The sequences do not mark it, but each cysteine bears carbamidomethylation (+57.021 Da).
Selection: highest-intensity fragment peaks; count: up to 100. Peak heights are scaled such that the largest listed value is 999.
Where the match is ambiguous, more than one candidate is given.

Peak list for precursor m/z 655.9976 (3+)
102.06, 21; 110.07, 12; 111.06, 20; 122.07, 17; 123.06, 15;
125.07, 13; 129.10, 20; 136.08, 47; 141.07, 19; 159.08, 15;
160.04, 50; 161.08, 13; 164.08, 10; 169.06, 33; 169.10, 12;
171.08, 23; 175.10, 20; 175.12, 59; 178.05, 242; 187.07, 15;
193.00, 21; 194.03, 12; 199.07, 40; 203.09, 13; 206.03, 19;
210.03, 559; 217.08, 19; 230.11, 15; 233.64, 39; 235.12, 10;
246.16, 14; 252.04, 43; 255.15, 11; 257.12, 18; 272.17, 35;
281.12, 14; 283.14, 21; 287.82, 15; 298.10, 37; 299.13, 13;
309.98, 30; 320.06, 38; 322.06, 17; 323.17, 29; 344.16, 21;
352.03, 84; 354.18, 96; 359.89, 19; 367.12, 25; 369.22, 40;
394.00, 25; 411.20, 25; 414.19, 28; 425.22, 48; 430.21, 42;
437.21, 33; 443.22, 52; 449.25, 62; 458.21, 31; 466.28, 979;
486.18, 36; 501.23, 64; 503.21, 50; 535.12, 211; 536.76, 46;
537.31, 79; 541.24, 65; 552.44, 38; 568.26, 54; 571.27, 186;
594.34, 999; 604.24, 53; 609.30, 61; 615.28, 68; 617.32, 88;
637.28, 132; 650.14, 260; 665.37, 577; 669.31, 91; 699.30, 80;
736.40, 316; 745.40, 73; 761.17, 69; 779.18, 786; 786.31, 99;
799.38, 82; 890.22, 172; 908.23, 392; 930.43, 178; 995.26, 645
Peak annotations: y1 (175.12); y2 (272.17); y3 (369.22); y4 (466.28); y4²⁺ (233.64); y5 (537.31); y6 (594.34); y7 (665.37); y8 (736.40); b4 (257.12); b5 (344.16); b6 (443.22); b13 (930.43); y2-NH3 (255.15); y4-NH3 (449.25); b2-H2O (111.06); b6-H2O (425.22); internal AAS (230.11)
Possible peptides:
1. AGGASVTASGGGGAASAAAGAPPPR (0.99)
Modifications: none | Elemental formula: C80H132N28O30 | Monoisotopic mass: 1964.9664 Da | Error: +2.3 ppm | Cleavages seen: 12 of 24 | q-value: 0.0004 | Species: Chlamydomonas reinhardtii | Order taken from the database: A1-A4, T7-G13, A14-A17

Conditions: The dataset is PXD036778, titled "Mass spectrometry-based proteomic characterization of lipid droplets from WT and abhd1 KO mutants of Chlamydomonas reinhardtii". The specimen is from Chlamydomonas reinhardtii. The sample: material: isolated lipid droplets; treatment: nitrogen starvation; genotype: wild type. Digest: trypsin. Spectra from Q Exactive HF.